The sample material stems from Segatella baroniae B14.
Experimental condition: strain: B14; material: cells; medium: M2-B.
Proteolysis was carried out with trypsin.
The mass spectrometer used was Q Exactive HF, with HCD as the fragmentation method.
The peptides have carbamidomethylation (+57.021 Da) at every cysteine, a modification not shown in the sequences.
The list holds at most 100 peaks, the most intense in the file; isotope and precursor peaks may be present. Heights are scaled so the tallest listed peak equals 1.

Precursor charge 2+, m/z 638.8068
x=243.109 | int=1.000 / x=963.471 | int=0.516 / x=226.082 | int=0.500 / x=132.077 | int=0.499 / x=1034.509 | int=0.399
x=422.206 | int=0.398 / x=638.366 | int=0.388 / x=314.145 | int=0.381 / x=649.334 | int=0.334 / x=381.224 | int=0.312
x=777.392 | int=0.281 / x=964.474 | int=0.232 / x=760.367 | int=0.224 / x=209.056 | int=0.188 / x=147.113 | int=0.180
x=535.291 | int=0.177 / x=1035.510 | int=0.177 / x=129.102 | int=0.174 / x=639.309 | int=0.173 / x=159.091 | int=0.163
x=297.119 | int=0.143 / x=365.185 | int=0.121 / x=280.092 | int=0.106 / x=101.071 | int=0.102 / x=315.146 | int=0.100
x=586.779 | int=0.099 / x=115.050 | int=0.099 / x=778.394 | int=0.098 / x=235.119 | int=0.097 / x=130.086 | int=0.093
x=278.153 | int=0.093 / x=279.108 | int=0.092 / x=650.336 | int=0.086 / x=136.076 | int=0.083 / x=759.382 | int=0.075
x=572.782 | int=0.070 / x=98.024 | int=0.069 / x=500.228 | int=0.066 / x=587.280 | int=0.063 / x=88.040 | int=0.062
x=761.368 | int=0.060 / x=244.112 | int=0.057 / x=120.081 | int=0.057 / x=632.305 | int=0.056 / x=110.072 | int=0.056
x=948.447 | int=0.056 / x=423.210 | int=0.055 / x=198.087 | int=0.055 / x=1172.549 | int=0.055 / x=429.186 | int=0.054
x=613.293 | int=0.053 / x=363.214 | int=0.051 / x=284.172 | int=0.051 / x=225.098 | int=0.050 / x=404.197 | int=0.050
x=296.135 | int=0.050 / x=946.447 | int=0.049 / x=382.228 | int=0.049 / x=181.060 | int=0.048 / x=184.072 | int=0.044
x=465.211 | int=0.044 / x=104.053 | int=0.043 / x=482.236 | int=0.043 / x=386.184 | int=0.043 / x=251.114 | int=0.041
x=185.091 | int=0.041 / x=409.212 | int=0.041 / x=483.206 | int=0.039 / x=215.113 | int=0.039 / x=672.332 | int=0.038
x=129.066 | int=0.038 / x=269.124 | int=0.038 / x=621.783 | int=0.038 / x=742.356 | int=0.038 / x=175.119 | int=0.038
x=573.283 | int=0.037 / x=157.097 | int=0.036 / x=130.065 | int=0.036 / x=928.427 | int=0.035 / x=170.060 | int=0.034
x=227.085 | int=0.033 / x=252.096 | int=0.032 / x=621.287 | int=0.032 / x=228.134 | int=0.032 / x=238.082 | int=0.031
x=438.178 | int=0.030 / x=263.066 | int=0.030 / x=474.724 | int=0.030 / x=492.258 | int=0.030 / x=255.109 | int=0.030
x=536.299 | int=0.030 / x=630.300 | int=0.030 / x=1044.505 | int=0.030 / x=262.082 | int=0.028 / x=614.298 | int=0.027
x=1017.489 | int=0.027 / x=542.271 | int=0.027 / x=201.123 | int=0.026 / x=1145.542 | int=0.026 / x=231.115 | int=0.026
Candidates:
1. NQAWQNIGSMK | near certain
Molecular formula: C54H85N17O17S
Calculated monoisotopic mass: 1275.6030 Da
Mass error: -3.1 ppm
Cleavages seen: 9 of 10
Species: Segatella baroniae
Neutral mass: 1275.599 Da
Fragment ions: 147.11 is y1 | 278.15 is y2 | 365.19 is y3 | 422.21 is y4 | 535.29 is y5 | 649.33 is y6 | 777.39 is y7 | 963.47 is y8 | 482.24 is y8++ | 1034.51 is y9 | 243.11 is b2 | 314.15 is b3 | 500.23 is b4 | 129.10 is y1-H2O | 130.09 is y1-NH3 | 404.20 is y4-H2O | 632.31 is y6-NH3 | 759.38 is y7-H2O | 760.37 is y7-NH3 | 946.45 is y8-NH3 | 1017.49 is y9-NH3 | 1145.54 is y10-NH3 | 572.78 is y10-H2O++ | 225.10 is b2-H2O | 226.08 is b2-NH3 | 296.14 is b3-H2O | 297.12 is b3-NH3 | 215.11 is a2 | 630.30 is precursor-NH3++ | 228.13 is internal NI | 315.15 is internal WQ | 386.18 is internal QAW | 429.19 is internal WQN | 542.27 is internal WQNI | 101.07 is Imm-Q | 104.05 is Imm-M | 159.09 is Imm-W | 227.09 is b2-NH3 isotope | 244.11 is b2 isotope | 423.21 is y4 isotope | 536.30 is y5 isotope | 573.28 is y10-H2O++ isotope | 650.34 is y6 isotope | 761.37 is y7-NH3 isotope | 778.39 is y7 isotope | 964.47 is y8 isotope | 1035.51 is y9 isotope